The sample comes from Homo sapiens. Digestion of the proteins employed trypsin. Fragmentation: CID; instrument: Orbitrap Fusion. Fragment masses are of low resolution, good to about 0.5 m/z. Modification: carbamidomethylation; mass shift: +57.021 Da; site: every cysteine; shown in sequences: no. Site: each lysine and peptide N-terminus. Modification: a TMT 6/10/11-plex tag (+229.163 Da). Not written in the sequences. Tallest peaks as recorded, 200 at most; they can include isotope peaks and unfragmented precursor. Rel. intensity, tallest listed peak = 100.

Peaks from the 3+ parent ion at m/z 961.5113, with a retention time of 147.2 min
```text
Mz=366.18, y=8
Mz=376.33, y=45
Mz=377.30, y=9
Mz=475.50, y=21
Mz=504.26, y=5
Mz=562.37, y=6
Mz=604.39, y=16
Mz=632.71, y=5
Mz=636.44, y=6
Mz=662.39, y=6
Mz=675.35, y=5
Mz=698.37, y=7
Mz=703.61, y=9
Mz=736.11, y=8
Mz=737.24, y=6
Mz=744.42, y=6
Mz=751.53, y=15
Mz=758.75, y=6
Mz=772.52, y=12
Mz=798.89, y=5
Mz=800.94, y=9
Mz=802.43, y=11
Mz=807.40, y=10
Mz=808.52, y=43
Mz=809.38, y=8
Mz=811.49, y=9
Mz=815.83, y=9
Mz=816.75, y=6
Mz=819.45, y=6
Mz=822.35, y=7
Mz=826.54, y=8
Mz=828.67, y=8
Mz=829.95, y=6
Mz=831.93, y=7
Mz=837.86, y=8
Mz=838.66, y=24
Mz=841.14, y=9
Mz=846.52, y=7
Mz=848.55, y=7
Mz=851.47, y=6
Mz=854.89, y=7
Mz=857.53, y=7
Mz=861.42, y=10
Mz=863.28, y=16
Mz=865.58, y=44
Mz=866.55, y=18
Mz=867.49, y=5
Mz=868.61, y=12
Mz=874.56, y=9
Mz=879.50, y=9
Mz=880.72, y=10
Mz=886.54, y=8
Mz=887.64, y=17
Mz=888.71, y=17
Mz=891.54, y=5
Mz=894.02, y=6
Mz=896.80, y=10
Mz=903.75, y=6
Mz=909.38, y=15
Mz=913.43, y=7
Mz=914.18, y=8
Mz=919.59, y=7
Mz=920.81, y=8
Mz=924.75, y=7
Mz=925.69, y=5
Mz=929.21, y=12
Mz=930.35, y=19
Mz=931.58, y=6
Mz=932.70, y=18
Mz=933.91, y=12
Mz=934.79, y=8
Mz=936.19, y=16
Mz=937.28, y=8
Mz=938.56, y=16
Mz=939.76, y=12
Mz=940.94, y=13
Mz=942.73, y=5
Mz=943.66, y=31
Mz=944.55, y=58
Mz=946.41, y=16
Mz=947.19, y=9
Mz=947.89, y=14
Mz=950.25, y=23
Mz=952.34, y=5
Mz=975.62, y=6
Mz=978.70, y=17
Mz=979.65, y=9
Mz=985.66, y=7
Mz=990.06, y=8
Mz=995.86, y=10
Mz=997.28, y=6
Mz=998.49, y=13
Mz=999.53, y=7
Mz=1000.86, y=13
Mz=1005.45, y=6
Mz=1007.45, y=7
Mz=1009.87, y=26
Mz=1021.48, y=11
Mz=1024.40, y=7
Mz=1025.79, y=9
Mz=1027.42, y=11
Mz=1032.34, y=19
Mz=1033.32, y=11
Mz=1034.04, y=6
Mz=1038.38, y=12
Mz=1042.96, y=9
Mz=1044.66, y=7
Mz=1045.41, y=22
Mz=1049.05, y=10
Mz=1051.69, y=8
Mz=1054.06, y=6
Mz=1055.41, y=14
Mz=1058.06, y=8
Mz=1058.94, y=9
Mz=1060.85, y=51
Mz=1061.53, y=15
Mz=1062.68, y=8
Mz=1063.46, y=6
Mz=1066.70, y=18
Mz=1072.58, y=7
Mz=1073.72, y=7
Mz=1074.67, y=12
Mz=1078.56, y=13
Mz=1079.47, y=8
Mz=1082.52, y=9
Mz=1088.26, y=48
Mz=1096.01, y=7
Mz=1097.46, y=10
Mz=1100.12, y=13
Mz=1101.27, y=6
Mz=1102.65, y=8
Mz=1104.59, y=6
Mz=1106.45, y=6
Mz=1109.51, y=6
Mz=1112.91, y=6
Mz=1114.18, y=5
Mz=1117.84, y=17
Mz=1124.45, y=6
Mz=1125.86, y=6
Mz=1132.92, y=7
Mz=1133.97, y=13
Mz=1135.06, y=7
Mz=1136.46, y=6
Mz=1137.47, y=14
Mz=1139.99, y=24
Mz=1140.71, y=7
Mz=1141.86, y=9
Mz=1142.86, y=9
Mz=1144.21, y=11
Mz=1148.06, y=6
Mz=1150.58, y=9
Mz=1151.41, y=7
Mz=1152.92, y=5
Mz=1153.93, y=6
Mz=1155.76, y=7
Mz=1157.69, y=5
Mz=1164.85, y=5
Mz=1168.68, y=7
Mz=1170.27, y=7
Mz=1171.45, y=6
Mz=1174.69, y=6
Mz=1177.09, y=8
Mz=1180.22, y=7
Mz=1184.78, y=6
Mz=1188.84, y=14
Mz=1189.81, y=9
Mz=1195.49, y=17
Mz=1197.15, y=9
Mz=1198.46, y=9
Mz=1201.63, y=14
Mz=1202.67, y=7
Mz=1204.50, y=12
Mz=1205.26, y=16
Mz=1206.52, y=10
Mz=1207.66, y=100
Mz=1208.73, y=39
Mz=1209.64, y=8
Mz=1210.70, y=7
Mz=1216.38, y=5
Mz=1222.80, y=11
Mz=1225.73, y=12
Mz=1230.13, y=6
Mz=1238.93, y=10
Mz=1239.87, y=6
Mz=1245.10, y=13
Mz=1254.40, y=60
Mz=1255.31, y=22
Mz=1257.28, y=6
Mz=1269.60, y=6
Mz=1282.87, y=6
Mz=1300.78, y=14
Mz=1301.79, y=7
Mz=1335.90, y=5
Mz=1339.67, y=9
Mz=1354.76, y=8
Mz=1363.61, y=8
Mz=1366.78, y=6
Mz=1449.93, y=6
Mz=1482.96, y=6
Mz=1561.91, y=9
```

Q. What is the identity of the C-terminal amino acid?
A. It is lysine (K).

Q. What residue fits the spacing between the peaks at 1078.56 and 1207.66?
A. gap=129.10; residue=glutamate (E); residue mass=129.04

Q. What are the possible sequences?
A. VFMEDVGAEPGSILTELGGFEVK
How sure: 0.99

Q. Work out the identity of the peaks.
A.
1207.66 b9
1254.40 b22^2
376.33 y1
865.58 y6
808.52 y5
1208.73 y9
1009.87 b17^2
838.66 y14^2
475.50 y2
866.55 y6 13C
1066.70 b19^2
978.70 y7
888.71 b15^2
604.39 y3
938.56 y16^2
751.53 y4
1078.56 b8
1038.38 b18^2
377.30 y1 13C
1561.91 b13 or y13-17
979.65 y7 13C
1079.47 b8 13C
1209.64 y9 13C
809.38 y5 13C
848.55 y6-17
851.47 b5

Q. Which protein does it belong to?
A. E3 ubiquitin-protein ligase UBR5 (UBR5, O95071), residues 2199 to 2221.